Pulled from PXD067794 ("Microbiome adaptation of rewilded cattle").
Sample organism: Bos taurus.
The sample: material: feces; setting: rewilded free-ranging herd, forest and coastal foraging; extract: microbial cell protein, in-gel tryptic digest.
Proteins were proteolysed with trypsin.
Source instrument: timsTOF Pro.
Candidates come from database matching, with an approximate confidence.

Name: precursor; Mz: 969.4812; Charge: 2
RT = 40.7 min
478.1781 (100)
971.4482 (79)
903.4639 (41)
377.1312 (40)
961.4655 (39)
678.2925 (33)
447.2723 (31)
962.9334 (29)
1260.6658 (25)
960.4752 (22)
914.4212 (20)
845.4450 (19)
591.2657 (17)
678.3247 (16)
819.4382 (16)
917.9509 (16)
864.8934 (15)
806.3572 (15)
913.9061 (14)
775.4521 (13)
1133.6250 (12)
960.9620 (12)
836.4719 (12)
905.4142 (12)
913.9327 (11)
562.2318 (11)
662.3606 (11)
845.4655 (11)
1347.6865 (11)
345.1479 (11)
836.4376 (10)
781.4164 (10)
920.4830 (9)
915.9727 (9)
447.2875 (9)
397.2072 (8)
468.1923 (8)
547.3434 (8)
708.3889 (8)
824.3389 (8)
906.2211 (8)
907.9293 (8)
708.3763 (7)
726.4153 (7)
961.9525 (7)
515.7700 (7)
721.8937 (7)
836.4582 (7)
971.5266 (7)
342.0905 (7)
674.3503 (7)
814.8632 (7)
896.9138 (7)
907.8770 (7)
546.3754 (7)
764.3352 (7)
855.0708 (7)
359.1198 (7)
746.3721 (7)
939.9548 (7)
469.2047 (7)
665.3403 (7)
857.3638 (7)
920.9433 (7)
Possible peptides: {"HIPVVTQGSNVQSLTQDD": 0.99}
Error: -0.6 ppm
Intensity explained: 41%
Bond coverage: 9 of 17
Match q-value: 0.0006
Observed mass: 1936.948 Da
Interpreted peaks: 478.1781 (y4); 377.1312 (y3); 678.2925 (y6); 447.2723 (b4); 1260.6658 (b12); 960.4752 (precursor-H2O²⁺); 845.4450 (b16²⁺); 591.2657 (y5); 806.3572 (y7); 775.4521 (b7); 960.9620 (precursor-NH3²⁺); 905.4142 (y8); 1347.6865 (b13); 836.4376 (b16-H2O²⁺); 781.4164 (b15²⁺); 721.8937 (b14-H2O²⁺); 674.3503 (b13²⁺); 359.1198 (y3-H2O); 665.3403 (b13-H2O²⁺)